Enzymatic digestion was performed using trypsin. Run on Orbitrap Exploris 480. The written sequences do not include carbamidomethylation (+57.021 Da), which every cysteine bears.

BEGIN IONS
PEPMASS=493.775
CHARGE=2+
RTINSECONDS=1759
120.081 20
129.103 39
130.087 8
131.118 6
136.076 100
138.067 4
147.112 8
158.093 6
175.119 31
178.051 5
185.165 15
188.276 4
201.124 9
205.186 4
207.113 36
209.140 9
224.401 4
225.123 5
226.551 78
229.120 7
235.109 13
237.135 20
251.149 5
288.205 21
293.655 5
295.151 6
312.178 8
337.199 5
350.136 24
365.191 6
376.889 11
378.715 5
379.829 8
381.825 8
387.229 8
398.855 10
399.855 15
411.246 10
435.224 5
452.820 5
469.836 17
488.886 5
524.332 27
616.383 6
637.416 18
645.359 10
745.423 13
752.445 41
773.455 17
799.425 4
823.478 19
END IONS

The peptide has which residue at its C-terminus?
R, that is, arginine.

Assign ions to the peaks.
175.119: y1 +R
312.178: y2 +H
411.246: y3 +V
524.332: y4 +L
637.416: y5 +I
752.445: y6 +D
823.478: y7 +A
235.109: b2 +YA
350.136: b3 +D
158.093: y1-NH3
295.151: y2-NH3
207.113: a2
201.124: internal-DI-CO
209.140: internal-VH-CO
229.120: internal-DI
237.135: internal-VH
136.076: immonium Y

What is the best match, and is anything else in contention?
  YADILVHR: 99%

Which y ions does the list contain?
y1, y2, y3, y4, y5, y6 and y7.